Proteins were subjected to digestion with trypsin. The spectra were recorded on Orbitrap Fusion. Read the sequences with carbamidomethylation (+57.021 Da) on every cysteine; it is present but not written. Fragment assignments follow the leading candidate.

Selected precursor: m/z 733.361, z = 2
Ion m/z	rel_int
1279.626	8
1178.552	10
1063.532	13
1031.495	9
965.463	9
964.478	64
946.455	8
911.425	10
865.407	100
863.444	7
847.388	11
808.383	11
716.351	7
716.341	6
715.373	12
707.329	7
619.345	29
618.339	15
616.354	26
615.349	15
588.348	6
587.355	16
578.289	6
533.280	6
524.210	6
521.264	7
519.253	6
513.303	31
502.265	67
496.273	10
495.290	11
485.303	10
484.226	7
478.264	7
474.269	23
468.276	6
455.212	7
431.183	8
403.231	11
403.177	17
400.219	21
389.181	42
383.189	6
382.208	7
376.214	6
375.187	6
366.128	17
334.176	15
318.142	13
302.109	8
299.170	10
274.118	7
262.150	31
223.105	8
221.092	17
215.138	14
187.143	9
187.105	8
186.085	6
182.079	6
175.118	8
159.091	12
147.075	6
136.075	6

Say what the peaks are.
187.11 (b2), 376.21 (y4), 403.18 (b4), 484.23 (b5-H2O), 578.29 (y6), 707.33 (y7), 808.38 (y8), 847.39 (y9-H2O), 865.41 (y9), 946.46 (y10-H2O), 964.48 (y10), 1063.53 (y11), 1178.55 (y12)

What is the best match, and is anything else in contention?
VSTDVVGTEMAGATK (high)

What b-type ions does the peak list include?
b2 and b4.

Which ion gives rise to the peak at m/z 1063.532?
Peak m/z 1063.532 -> y11: the last 11 residues (VVGTEMAGATK), charge 1+.

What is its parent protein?
Glycerol-3-phosphate dehydrogenase [NAD(P)+] (gpsA, A0A0V8RSU6), residues 178 to 192.

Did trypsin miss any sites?
None present.